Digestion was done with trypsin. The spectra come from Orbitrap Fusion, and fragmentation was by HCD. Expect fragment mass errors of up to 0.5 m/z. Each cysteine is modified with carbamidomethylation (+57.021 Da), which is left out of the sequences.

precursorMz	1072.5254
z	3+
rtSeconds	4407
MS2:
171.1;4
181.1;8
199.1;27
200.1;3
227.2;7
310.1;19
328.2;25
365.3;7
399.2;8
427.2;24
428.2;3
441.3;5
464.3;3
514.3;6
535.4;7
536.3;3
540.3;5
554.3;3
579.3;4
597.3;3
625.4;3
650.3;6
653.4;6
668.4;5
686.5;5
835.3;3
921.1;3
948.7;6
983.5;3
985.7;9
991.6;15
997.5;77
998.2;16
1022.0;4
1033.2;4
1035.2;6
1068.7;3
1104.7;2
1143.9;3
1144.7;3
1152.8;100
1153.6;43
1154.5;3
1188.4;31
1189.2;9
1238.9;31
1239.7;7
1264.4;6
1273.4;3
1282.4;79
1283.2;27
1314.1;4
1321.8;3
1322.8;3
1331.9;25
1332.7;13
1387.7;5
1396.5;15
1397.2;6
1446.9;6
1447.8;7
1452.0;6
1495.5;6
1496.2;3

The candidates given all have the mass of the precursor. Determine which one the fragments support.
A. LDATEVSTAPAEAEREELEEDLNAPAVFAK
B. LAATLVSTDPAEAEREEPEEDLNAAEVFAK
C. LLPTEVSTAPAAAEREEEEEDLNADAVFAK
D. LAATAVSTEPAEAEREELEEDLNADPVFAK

The peptide is LLPTEVSTAPAAAEREEEEEDLNADAVFAK (C).

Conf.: high, 98%
Interpreted peaks: 199.1 (a2) | 227.2 (b2) | 365.3 (y3) | 464.3 (y4) | 535.4 (y5) | 554.3 (b5) | 625.4 (a6) | 650.3 (y6) | 653.4 (b6) | 835.3 (y8) | 991.6 (b10-H2O) | 997.5 (y17++ or y28+++) | 1033.2 (y18++) | 1152.8 (y21++) | 1188.4 (y22++) | 1238.9 (y23++) | 1282.4 (y24++) | 1321.8 (y12) | 1322.8 (y12 13C) | 1331.9 (y25++) | 1396.5 (y26++) | 1446.9 (y27++) | 1495.5 (y28++)